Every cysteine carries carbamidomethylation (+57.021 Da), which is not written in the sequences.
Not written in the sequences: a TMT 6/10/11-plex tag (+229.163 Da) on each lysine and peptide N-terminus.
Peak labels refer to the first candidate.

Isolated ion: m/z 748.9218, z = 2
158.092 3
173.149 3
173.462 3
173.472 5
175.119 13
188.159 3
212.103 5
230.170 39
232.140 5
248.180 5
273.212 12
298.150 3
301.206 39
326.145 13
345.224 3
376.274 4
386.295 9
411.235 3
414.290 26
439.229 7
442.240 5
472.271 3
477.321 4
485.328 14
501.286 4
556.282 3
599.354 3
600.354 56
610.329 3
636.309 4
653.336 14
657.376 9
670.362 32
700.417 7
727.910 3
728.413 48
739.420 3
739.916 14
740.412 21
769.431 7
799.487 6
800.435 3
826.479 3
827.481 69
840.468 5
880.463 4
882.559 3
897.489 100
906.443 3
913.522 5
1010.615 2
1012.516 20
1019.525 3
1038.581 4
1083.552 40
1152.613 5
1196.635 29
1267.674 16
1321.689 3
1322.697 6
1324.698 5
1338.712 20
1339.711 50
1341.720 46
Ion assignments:
  175.119 y(1) +R
  232.140 y(2) +G
  345.224 y(3) +I
  670.362 y(6) +PNN
  769.431 y(7) +V
  840.468 y(8) +A
  897.489 y(9) +G
  1012.516 y(10) +D
  1083.552 y(11) +A
  1196.635 y(12) +I
  301.206 b(1) +A
  414.290 b(2) +I
  485.328 b(3) +A
  600.354 b(4) +D
  657.376 b(5) +G
  728.413 b(6) +A
  827.481 b(7) +V
  1038.581 b(9) +PN
  1152.613 b(10) +N
  158.092 y(1)-NH3
  442.240 y(4)-NH3
  556.282 y(5)-NH3
  653.336 y(6)-NH3
  880.463 y(9)-NH3
  273.212 a(1)
  386.295 a(2)
  700.417 a(6)
  799.487 a(7)
  739.916 precursor-H2O++
  740.412 precursor-NH3++
  212.103 int PN
  326.145 int PNN
  439.229 int PNNI
  230.170 whole tag
Ranked matches:
  AIADGAVPNNIGR | 99%
Modifications: only the fixed ones
Precursor mass error: -1.3 ppm
Intensity explained: 75%
Bond coverage: 11 of 12
Source protein: Alanine--tRNA ligase (ALA1, G0SF58)
Residues: 455-467
Species: Chaetomium thermophilum
Observed mass: 1495.829 Da
Specificity: one end was not made by the enzyme

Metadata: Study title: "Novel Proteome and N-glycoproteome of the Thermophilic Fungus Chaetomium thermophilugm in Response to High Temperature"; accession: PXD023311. The analysed material came from Thermochaetoides thermophila. Experimental condition: strain: CGMCC 3.17990; material: mycelium; medium: CCM medium; time: 3 days growth; temperature: 30, 50 and 55 °C mixed in one TMT set; fraction: 5. Protease: trypsin. How were the spectra acquired? On Q Exactive Plus, using HCD.